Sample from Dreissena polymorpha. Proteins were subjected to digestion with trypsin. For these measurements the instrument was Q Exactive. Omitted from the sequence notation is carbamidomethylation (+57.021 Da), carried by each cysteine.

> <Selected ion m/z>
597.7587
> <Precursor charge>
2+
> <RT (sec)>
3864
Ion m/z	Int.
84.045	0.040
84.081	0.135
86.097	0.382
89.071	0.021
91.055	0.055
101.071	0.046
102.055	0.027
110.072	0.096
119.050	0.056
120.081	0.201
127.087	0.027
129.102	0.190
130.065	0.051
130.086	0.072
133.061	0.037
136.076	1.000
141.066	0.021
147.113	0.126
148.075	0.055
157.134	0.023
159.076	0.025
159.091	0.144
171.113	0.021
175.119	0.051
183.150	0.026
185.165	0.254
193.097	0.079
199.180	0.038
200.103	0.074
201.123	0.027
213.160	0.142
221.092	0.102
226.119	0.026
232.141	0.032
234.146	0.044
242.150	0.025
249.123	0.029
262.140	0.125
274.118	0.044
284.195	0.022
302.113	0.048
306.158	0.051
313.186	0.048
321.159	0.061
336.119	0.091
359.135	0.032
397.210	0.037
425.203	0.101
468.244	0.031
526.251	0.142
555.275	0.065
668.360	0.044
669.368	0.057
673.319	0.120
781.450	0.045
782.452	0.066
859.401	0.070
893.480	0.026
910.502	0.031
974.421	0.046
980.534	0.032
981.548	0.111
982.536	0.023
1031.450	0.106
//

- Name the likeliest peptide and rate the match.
  YGDWFTYDK
Confidence in the match: very strong, 99%

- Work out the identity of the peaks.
  136.076: imm Y, 120.081: imm F, 129.102: y1-H2O, 159.091: imm W, 526.251: y4, 84.081: imm K-NH3, 147.113: y1, 262.140: y2, 673.319: y5, 1031.450: y8, 221.092: b2, 425.203: y3, 336.119: b3, 193.097: a2, 130.086: y1-NH3, 859.401: y6, 302.113: internal DW, 974.421: y7, 274.118: internal DW-CO, 359.135: internal GDW, 249.123: internal FT

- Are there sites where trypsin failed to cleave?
  The peptide contains none.

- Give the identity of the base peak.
  Assignment for m/z 136.076: imm Y, i.e. the immonium ion of tyrosine.